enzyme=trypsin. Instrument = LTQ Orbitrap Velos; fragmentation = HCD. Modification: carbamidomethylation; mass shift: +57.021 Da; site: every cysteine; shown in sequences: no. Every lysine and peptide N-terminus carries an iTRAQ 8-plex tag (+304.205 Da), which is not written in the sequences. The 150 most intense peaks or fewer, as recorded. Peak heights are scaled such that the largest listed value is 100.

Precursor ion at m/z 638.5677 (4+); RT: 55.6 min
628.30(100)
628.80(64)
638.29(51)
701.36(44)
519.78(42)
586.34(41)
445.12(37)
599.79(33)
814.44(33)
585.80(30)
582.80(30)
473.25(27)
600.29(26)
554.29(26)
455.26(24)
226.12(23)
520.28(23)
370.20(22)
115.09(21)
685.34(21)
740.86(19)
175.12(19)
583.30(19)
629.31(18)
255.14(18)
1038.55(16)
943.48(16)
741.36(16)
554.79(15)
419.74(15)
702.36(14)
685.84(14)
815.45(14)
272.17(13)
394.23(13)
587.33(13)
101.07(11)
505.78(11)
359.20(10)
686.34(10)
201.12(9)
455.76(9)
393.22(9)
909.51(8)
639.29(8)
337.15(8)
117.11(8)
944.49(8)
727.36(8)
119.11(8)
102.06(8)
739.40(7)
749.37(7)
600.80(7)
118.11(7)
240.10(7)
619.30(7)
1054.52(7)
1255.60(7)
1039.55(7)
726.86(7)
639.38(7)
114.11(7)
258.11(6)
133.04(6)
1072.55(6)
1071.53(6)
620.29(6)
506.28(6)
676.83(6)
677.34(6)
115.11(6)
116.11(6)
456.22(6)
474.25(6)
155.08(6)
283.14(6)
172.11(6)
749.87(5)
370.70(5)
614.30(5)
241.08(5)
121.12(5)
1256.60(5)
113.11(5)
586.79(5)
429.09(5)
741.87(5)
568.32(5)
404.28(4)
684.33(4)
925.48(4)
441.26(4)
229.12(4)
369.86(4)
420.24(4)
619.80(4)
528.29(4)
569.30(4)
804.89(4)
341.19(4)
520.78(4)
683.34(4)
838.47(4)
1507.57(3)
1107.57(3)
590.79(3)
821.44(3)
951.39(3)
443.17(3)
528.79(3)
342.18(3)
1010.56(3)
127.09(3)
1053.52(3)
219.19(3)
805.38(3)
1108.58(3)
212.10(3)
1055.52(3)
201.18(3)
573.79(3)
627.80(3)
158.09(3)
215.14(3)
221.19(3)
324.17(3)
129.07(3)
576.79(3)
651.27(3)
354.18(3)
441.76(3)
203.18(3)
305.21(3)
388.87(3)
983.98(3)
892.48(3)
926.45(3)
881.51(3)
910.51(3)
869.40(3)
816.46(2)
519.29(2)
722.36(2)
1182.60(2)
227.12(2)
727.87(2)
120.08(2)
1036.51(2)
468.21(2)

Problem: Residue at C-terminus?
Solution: Arginine (R).

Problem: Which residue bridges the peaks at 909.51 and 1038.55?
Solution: A difference of 129.04 is observed; it matches glutamate (E), residue mass 129.04.

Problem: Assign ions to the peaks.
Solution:
628.30: b8(2+)
628.80: b8(2+) M+1
701.36: y6
519.78: b6(2+)
586.34: y5
599.79: b7(2+)
814.44: y7
473.25: y4
600.29: b7(2+) M+1
455.26: b5(2+)
226.12: internal-PQ
520.28: b6(2+) M+1
370.20: b3(2+)
740.86: b10(2+)
175.12: y1
629.31: b8(2+) M+2
255.14: y2-NH3
1038.55: b6
943.48: y8
741.36: b10(2+) M+1
419.74: b4(2+)
702.36: y6 M+1
815.45: y7 M+1
272.17: y2
587.33: y5 M+1
101.07: imm. Q
359.20: y3
201.12: internal-LD-CO
455.76: b5(2+) M+1
909.51: b5
117.11: reporter
944.49: y8 M+1
119.11: reporter
102.06: imm. E
739.40: b3
600.80: b7(2+) M+2
118.11: reporter
240.10: internal-QE-H2O
619.30: b8-H2O(2+)
1054.52: y9-NH3
1255.60: b8
1039.55: b6 M+1
114.11: reporter
258.11: internal-QE
133.04: imm. C(cam)
1072.55: y9 M+1
1071.53: y9
676.83: b9(2+)
677.34: b9(2+) M+1
115.11: reporter
116.11: reporter
456.22: y4-NH3
474.25: y4 M+1
155.08: internal-GP
283.14: internal-GPQ
370.70: b3(2+) M+1
121.12: reporter
1256.60: b8 M+1
113.11: reporter
741.87: b10(2+) M+2
568.32: y5-H2O
684.33: y6-NH3
925.48: y8-H2O
229.12: internal-LD
420.24: b4(2+) M+1
619.80: b8-H2O(2+) M+1
569.30: y5-NH3
804.89: b11(2+)
341.19: y3-H2O
520.78: b6(2+) M+2
683.34: y6-H2O
838.47: b4
590.79: b7-H2O(2+)
821.44: b4-NH3
443.17: internal-CGPQ
342.18: y3-NH3
1010.56: a6
127.09: internal-GP-CO
1053.52: y9-H2O
805.38: b11(2+) M+1
1055.52: y9-NH3 M+1
158.09: y1-NH3
354.18: internal-PQQ
305.21: cleaved tag
892.48: b5-NH3
926.45: y8-NH3
881.51: a5
910.51: b5 M+1
869.40: b12(2+)
816.46: y7 M+2
227.12: internal-PQ M+1

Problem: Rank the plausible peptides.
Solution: YRDVAECGPQQELDLNSPR (99%)

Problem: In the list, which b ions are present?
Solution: b3, b4, b5, b6, b7, b8, b9, b10, b11 and b12.

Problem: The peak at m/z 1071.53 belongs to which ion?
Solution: At m/z 1071.53 the ion is y9, which denotes the last 9 residues (QELDLNSPR), charge 1+.

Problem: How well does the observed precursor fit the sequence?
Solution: theoretical_mz=638.5683; error=-0.9 ppm.

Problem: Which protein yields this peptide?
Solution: Mini-chromosome maintenance complex-binding protein (Mcmbp, B1H268, Rattus norvegicus), residues 102 to 120 (not unique: other genes encoding it, 1).